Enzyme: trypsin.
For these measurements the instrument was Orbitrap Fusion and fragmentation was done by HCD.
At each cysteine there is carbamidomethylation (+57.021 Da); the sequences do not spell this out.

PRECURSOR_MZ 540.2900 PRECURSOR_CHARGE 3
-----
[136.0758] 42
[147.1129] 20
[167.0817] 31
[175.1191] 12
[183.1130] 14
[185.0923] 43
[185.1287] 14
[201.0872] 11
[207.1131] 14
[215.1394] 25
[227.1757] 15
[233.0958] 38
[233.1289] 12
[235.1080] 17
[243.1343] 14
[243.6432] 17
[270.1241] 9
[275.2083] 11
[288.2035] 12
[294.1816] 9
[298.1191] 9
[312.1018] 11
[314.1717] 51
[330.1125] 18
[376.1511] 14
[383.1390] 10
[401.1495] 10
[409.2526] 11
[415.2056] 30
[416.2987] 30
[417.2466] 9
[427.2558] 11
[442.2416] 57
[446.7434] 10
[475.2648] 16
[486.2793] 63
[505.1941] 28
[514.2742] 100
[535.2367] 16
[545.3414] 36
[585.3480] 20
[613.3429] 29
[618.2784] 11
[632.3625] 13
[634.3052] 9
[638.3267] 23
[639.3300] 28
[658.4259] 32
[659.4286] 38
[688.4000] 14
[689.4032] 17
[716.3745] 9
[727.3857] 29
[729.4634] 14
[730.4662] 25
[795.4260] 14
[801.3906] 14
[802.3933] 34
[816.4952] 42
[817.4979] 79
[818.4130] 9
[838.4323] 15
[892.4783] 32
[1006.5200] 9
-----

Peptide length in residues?
It contains 14 residues.

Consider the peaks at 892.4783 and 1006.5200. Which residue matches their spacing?
The peaks are 114.0417 apart, matching asparagine (N) with residue mass 114.0429.

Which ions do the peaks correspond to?
y1	147.1129
y2	275.2083
y5	632.3625
y6	795.4260
y7	892.4783
y7²⁺	446.7434
y8	1006.5200
b4	415.2056
b5	514.2742
b6	613.3429
b7	727.3857
a5	486.2793
a6	585.3480
internal PYD	376.1511
internal PYDE	505.1941
internal PYDEI	618.2784
imm Y	136.0758

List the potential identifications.
SRGNVVNPYDEIKK (99%)
Likely also present: EMSALEIRK (2+, m/z 538.79): y3 416.2987, y4 545.3414, y5 658.4259, y6 729.4634, y7 816.4952